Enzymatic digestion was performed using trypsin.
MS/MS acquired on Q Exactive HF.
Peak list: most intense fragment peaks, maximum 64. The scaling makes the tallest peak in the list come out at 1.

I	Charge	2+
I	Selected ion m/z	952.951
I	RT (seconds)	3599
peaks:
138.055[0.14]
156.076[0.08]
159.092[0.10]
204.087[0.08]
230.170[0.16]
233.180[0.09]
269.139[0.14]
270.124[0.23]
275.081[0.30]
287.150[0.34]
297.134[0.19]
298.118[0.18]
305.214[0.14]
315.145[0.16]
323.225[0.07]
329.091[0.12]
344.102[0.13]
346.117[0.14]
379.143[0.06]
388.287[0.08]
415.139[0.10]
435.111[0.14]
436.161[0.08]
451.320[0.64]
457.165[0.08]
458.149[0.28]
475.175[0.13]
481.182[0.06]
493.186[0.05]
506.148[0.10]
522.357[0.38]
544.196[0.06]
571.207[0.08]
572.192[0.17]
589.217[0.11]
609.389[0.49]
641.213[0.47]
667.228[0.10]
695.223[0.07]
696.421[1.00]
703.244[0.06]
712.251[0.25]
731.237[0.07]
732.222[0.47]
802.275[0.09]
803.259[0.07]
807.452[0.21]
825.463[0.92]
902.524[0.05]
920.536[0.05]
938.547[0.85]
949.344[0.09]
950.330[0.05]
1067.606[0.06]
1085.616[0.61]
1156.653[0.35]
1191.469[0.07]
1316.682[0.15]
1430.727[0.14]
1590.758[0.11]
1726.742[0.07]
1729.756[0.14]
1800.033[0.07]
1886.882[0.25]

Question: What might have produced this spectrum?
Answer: QWC[+57.0215]NC[+57.0215]AFLESSAK[+304.2071] (99%)

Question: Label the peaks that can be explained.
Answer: 451.320: y1 | 522.357: y2 | 609.389: y3 | 696.421: y4 | 825.463: y5 | 938.547: y6 | 1085.616: y7 | 1156.653: y8 | 1316.682: y9 | 1430.727: y10 | 1590.758: y11 | 315.145: b2 | 475.175: b3 | 589.217: b4 | 807.452: y5-18 | 920.536: y6-18 | 1067.606: y7-18 | 297.134: b2-18 | 298.118: b2-17 | 457.165: b3-18 | 458.149: b3-17 | 571.207: b4-18 | 572.192: b4-17 | 731.237: b5-18 | 732.222: b5-17 | 802.275: b6-18 | 803.259: b6-17 | 949.344: b7-18 | 950.330: b7-17 | 1191.469: b9-18 | 287.150: a2 | 275.081: int(C[+57.0215]N) | 346.117: int(NC[+57.0215]A) | 379.143: int(C[+57.0215]AF) | 435.111: int(C[+57.0215]NC[+57.0215]) | 493.186: int(NC[+57.0215]AF) | 506.148: int(C[+57.0215]NC[+57.0215]A) | 159.092: immonium W | 305.214: intact tag

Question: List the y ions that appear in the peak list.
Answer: y1, y2, y3, y4, y5, y6, y7, y8, y9, y10 and y11.

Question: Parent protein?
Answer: Ras-related protein Rap-1A (Rap1a, P62836), residues 137 to 149; number of other genes with the same peptide: 1.

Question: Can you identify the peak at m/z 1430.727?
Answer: The ion observed at m/z 1430.727 is y10. It represents the last 10 residues (NCAFLESSAK), charge 1+.

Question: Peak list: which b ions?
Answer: b2, b3 and b4.